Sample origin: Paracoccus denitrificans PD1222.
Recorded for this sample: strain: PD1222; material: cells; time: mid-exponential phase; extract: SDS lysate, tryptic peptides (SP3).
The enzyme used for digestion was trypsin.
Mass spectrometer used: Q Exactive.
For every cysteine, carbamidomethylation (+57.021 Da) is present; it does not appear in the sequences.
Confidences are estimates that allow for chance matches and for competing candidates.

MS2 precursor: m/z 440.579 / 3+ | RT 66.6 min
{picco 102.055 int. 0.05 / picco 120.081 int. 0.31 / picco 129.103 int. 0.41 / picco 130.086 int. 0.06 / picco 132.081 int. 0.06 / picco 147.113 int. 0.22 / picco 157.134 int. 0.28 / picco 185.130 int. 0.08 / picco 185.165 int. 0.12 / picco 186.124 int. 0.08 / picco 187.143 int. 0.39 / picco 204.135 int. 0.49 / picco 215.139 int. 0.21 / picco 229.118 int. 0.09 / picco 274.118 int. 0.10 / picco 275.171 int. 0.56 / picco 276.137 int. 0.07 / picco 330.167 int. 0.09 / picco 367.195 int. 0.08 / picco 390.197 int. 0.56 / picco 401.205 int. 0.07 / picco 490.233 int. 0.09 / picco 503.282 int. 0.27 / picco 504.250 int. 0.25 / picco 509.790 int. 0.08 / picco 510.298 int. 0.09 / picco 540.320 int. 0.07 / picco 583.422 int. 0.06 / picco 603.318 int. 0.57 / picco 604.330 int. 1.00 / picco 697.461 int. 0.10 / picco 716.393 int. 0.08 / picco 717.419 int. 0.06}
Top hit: M[Oxidation]KLDVITLDAGK
P(correct): 0.99
Molecular formula: C57H102N14O19S | Calculated monoisotopic mass: 1318.7166 Da | Share of listed intensity explained: 77% | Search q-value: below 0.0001 | Precursor neutral mass: 1318.715 Da | Order taken from the database: M1-K2, L3-D4
Annotated peaks:
{picco 102.055 int. 0.05 "unassigned" / picco 120.081 int. 0.31 "unassigned" / picco 129.103 int. 0.41 "y1-H2O" / picco 130.086 int. 0.06 "y1-NH3" / picco 132.081 int. 0.06 "unassigned" / picco 147.113 int. 0.22 "y1" / picco 157.134 int. 0.28 "unassigned" / picco 185.130 int. 0.08 "unassigned" / picco 185.165 int. 0.12 "unassigned" / picco 186.124 int. 0.08 "y2-H2O" / picco 187.143 int. 0.39 "internal-IT-CO" / picco 204.135 int. 0.49 "y2" / picco 215.139 int. 0.21 "internal-IT" / picco 229.118 int. 0.09 "internal-LD" / picco 274.118 int. 0.10 "unassigned" / picco 275.171 int. 0.56 "y3" / picco 276.137 int. 0.07 "b2" / picco 330.167 int. 0.09 "internal-TLD" / picco 367.195 int. 0.08 "unassigned" / picco 390.197 int. 0.56 "y4" / picco 401.205 int. 0.07 "internal-TLDA" / picco 490.233 int. 0.09 "unassigned" / picco 503.282 int. 0.27 "y5" / picco 504.250 int. 0.25 "b4" / picco 509.790 int. 0.08 "unassigned" / picco 510.298 int. 0.09 "unassigned" / picco 540.320 int. 0.07 "unassigned" / picco 583.422 int. 0.06 "unassigned" / picco 603.318 int. 0.57 "b5" / picco 604.330 int. 1.00 "y6" / picco 697.461 int. 0.10 "unassigned" / picco 716.393 int. 0.08 "unassigned" / picco 717.419 int. 0.06 "y7"}